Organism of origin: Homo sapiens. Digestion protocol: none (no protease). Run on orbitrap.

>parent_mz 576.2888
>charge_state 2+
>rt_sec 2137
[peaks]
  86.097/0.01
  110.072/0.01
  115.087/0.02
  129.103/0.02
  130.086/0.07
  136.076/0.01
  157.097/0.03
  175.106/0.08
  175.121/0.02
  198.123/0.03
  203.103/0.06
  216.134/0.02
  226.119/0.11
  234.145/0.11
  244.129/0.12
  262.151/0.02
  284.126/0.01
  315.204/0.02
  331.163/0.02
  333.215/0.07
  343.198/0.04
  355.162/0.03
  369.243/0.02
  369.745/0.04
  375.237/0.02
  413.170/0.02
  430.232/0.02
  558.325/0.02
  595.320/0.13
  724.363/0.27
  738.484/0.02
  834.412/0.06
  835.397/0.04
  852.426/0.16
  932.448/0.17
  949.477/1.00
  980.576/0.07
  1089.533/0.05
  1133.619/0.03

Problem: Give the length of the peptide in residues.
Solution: A total of 10 residues.

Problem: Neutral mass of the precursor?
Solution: From (m/z − 1.00728) × 2 we get 1150.563 Da.

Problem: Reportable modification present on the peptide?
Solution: No.

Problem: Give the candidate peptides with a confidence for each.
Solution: TTPQEGYISR
Certainty: 99%
Runners-up: n/a

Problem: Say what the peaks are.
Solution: L/I immonium 86.10; Y immonium 136.08; a2 175.11; y1 175.12; int. PQ-CO 198.12; b2 203.10; int. PQ 226.12; y2 262.15; int. PQE 355.16; y3 375.24; y5 595.32; y6 724.36; y7-H2O 834.41; y7-NH3 835.40; y7 852.43; y8-NH3 932.45; y8 949.48